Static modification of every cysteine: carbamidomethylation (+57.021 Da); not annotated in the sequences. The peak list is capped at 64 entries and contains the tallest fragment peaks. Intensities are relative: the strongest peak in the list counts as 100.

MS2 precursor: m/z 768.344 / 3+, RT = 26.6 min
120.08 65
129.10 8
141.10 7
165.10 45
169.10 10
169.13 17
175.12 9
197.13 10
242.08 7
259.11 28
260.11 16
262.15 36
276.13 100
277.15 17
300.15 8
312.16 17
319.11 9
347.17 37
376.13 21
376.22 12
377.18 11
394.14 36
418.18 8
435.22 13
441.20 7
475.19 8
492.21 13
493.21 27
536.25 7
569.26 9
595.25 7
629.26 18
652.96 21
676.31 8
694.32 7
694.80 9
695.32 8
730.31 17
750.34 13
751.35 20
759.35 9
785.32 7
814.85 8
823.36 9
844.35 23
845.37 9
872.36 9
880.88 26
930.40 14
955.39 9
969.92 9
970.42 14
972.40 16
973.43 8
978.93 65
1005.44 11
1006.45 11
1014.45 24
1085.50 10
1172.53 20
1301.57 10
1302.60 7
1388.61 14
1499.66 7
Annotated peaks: 175.12 (y1 +R), 262.15 (y2 +S), 377.18 (y3 +D), 492.21 (y4 +D), 629.26 (y5 +H), 730.31 (y6 +T), 844.35 (y7 +N), 972.40 (y8 +Q), 1085.50 (y9 +L), 1172.53 (y10 +S), 1301.57 (y11 +E), 1388.61 (y12 +S), 694.80 (y12^2), 823.36 (y14^2 +EQ), 880.88 (y15^2 +D), 930.40 (y16^2 +V), 978.93 (y17^2 +P), 652.96 (y17^3), 1014.45 (y18^2 +A), 276.13 (b2 +FQ), 347.17 (b3 +A), 955.39 (y8-NH3), 1499.66 (y13-NH3), 814.85 (y14-NH3^2), 872.36 (y15-NH3^2), 969.92 (y17-H2O^2), 970.42 (y17-NH3^2), 1005.44 (y18-H2O^2), 259.11 (b2-NH3), 141.10 (int(AP-CO)), 169.10 (int(AP)), 169.13 (int(PV-CO)), 197.13 (int(PV)), 312.16 (int(PVD)), 441.20 (int(PVDE)), 569.26 (int(PVDEQ)), 120.08 (immonium F)
Proposed peptide: FQAPVDEQSESLQNTHDDSR [0.99]
Modified residues: none | Elemental formula: C94H143N29O39 | Monoisotopic mass: 2302.0098 Da | Share of listed intensity explained: 68%

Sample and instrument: The sample: run type: standard. Fragmentation was done with HCD. Source: synthetic peptides.